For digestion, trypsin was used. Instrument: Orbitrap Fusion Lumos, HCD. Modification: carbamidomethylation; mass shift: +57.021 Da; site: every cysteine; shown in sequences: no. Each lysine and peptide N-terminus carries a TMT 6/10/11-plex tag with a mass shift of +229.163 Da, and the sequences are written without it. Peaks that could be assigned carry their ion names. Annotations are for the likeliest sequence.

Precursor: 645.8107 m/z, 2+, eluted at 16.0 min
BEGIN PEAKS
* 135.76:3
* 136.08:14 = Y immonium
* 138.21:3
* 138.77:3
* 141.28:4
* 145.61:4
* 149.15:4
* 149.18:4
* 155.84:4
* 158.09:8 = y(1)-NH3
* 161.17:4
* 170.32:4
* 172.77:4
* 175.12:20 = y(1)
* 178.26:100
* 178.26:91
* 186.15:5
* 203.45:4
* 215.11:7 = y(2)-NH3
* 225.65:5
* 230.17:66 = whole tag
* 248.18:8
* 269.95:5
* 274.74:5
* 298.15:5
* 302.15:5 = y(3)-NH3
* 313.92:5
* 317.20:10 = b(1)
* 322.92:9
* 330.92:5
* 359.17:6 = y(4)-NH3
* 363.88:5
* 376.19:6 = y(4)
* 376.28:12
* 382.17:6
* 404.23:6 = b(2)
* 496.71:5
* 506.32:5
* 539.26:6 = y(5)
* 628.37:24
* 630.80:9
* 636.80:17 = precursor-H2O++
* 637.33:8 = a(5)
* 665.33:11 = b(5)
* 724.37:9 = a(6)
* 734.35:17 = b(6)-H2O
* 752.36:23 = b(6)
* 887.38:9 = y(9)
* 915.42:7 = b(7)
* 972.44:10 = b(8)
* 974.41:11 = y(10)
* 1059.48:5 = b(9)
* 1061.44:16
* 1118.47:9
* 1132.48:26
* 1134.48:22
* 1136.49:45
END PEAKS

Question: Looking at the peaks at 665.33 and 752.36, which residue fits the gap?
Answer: A difference of 87.03 is observed; it matches serine (S), residue mass 87.03.

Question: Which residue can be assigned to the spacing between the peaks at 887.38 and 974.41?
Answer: The observed gap, 87.03, agrees with the residue mass of serine (S), 87.03.

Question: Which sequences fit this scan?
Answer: SSSSSSYGSGR
Probability correct: 99%

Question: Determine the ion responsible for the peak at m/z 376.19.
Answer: The peak at m/z 376.19 is y(4): the last 4 residues (GSGR), charge 1+.

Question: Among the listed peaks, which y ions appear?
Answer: y1, y4, y5, y9 and y10.